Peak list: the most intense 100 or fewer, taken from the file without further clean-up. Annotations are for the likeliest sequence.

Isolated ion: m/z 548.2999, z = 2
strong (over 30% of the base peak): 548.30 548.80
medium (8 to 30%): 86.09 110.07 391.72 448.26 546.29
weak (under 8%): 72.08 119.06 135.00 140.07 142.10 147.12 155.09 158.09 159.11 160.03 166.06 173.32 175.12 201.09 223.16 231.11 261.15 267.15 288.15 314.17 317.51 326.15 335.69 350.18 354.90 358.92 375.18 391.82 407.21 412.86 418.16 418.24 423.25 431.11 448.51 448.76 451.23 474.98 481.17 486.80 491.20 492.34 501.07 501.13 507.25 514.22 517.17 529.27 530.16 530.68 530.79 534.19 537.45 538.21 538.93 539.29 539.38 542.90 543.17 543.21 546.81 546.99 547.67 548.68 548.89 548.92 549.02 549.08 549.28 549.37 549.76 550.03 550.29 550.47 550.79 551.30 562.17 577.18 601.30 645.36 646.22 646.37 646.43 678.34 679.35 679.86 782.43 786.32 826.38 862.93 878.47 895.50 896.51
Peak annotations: 548.30 -> precursor++ | 548.80 -> precursor++ isotope | 391.72 -> y7++ | 110.07 -> Imm-H | 448.26 -> y8++ | 86.09 -> Imm-L/I | 546.29 -> y5 | 539.29 -> precursor-H2O++ | 448.76 -> y8++ isotope | 201.09 -> b2 | 645.36 -> y6 | 314.17 -> b3 | 782.43 -> y7 | 72.08 -> Imm-V | 175.12 -> y1 | 678.34 -> b6 | 158.09 -> y1-NH3 | 895.50 -> y8 | 646.37 -> y6 isotope | 679.35 -> b6 isotope | 878.47 -> y8-NH3 | 529.27 -> y5-NH3 | 418.24 -> y4 | 451.23 -> b4
Call: AEIHVQGSVR (0.99)
Mods: none
Formula: C46H78N16O15
Monoisotopic mass: 1094.5833 Da
Error: +1.8 ppm
Explained intensity: 64%
Cleavages seen: 6 of 9
Observed mass: 1094.585 Da
Stretches of unproven order: A1-E2, G7-V9

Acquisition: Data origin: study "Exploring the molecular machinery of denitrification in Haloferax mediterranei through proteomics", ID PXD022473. The sample is from Haloferax mediterranei ATCC 33500. Recorded for this sample: strain: R-4 (ATCC 33500); material: membrane fraction (detergent micelles); genotype: wild type; treatment: anaerobic with 50 mM nitrate (denitrifying); time: 6 days anaerobic incubation; medium: 20% salt water with 0.5% yeast extract; extract: Triton X-100 solubilised membrane proteins; method: reversed-phase peptide LC, positive ESI QTOF, Auto MS/MS. Digest: trypsin. Fragmented using CID.